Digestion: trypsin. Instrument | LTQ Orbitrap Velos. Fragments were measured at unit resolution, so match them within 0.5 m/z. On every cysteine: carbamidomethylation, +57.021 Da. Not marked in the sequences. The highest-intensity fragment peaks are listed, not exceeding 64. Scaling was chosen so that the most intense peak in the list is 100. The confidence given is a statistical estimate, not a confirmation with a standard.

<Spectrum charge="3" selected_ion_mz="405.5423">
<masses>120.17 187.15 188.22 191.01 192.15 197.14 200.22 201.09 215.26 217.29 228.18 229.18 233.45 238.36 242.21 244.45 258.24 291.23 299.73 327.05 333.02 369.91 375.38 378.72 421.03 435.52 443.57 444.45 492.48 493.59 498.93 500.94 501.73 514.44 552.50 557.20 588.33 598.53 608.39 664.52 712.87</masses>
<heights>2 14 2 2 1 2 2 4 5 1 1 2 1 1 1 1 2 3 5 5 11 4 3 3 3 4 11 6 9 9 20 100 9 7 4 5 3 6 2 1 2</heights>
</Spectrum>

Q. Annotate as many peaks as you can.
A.
mz,ion
187.15,a2
299.73,y5++
443.57,b4
492.48,b9++
500.94,y9++
598.53,y5

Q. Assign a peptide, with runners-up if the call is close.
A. TLLDSSQHTGR
Confidence in the match: 0.99